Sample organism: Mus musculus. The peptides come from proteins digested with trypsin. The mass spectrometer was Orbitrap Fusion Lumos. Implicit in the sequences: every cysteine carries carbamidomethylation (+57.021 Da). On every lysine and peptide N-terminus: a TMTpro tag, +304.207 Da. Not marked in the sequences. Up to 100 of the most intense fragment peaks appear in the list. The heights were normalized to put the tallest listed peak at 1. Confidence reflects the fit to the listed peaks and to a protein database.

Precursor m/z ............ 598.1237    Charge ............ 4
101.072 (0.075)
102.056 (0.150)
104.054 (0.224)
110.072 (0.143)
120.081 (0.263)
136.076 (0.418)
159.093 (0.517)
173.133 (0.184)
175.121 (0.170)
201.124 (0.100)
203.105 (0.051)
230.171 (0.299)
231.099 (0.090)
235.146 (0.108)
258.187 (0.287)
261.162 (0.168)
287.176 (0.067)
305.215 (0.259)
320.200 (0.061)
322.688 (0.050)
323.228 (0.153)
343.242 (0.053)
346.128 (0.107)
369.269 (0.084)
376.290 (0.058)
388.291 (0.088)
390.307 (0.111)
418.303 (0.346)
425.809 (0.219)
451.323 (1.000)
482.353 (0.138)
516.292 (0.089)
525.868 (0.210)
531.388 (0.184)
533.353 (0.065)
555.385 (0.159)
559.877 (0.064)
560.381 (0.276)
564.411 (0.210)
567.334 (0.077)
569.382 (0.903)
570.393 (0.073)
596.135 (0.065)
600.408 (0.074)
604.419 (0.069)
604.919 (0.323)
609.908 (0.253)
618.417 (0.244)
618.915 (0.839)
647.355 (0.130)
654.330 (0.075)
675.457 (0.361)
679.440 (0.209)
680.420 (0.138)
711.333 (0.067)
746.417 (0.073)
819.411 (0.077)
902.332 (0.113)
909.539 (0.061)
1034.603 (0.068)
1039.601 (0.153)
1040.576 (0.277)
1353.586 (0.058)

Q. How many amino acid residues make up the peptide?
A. Number of residues: 13.

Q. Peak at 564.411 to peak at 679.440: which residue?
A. The gap amounts to 115.029; the matching residue is aspartate (D) at residue mass 115.027.

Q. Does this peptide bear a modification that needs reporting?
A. No, none to report.

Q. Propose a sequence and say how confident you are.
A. KIISSVIMTEDIK
Estimated probability: 99%

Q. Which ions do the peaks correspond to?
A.
451.323,y1
564.411,y2
679.440,y3
909.539,y5
1040.576,y6
369.269,b1++
425.809,b2++
482.353,b3++
525.868,b4++
569.382,b5++
618.915,b6++
675.457,b7++
560.381,b5-H2O++
609.908,b6-H2O++
201.124,internal-IS
203.105,internal-TE-CO
231.099,internal-TE
346.128,internal-TED
102.056,imm E
104.054,imm M

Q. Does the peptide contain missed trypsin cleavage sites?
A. 1 missed: after K1.

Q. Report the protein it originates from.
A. Eukaryotic translation initiation factor 4 gamma 1 (Eif4g1, Q6NZJ6), residues 718 to 730.

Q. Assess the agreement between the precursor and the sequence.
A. A theoretical m/z of 598.1194 puts the error at +7.2 ppm.

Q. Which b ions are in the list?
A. b1, b2, b3, b4, b5, b6 and b7.